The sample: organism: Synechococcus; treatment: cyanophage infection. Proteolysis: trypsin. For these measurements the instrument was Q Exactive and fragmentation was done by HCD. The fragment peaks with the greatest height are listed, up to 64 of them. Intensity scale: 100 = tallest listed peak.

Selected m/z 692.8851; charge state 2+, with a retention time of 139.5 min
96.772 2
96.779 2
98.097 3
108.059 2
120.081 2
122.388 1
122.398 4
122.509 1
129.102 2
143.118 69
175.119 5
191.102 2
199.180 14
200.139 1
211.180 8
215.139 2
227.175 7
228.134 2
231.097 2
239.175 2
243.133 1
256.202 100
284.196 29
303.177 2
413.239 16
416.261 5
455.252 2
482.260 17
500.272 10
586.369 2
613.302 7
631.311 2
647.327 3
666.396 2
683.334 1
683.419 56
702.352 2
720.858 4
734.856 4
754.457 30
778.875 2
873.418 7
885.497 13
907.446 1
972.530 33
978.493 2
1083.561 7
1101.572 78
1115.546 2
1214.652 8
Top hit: [Carbamidomethyl]-LIESMAPGIIQR
How sure: high, 85%
Modifications: carbamidomethylation on the N-terminus | Mass error: +0.9 ppm | Share of listed intensity explained: 89% | Bond coverage: 10 of 11
Explained peaks: 175.119 is y_1+, 303.177 is y_2+, 416.261 is y_3+, 586.369 is y_5+, 683.419 is y_6+, 754.457 is y_7+, 885.497 is y_8+, 972.530 is y_9+, 1101.572 is y_10+, 1214.652 is y_11+, 284.196 is b_2+, 413.239 is b_3+, 500.272 is b_4+, 631.311 is b_5+, 702.352 is b_6+, 666.396 is y_6-NH3+, 1083.561 is y_10-H2O+, 482.260 is b_4-H2O+, 613.302 is b_5-H2O+, 143.118 is a_1+, 256.202 is a_2+, 199.180 is int. II-CO, 215.139 is int. IE-CO, 227.175 is int. II, 243.133 is int. IE